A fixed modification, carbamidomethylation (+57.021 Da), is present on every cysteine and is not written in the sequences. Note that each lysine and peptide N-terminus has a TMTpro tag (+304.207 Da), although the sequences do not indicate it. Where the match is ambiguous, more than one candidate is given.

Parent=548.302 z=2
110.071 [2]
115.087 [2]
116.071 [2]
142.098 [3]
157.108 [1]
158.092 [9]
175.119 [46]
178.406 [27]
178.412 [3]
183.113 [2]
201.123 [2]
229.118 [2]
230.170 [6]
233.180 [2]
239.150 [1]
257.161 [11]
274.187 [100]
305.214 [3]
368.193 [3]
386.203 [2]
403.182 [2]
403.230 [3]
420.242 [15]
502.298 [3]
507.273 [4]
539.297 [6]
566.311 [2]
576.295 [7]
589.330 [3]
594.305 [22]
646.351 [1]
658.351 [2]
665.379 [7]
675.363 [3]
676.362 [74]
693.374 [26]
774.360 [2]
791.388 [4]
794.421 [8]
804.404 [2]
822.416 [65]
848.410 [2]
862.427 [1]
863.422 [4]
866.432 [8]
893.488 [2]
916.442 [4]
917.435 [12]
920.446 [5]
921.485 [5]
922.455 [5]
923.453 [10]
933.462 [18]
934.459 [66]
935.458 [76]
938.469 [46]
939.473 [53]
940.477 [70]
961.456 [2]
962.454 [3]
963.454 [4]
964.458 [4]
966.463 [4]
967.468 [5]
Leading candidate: DSSVEVR (99%)
Mods: only the fixed ones | Chemical formula: C39[13C]7H79N11[15N]2O17 | Calculated mass: 1094.5892 Da | Explained intensity: 49% | Bond coverage: 6 of 6 | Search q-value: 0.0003
Annotation: y1-H2O = 157.108, y1-NH3 = 158.092, y1 = 175.119, VE-CO internal = 201.123, VE internal = 229.118, y2-NH3 = 257.161, y2 = 274.187, cleaved tag = 305.214, y3-NH3 = 386.203, SSVE internal = 403.182, y3 = 403.230, b1 = 420.242, y4 = 502.298, b2 = 507.273, prec-H2O(2+) = 539.297, a3 = 566.311, b3-H2O = 576.295, y5 = 589.330, b3 = 594.305, y6-H2O = 658.351, a4 = 665.379, b4-H2O = 675.363, y6 = 676.362, b4 = 693.374, a5 = 794.421, b5-H2O = 804.404, b5 = 822.416, a6 = 893.488, b6 = 921.485

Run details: Organism of origin: Homo sapiens. Proteins were proteolysed with trypsin. The fragmentation method was HCD, and the measurements were made on Orbitrap Fusion Lumos.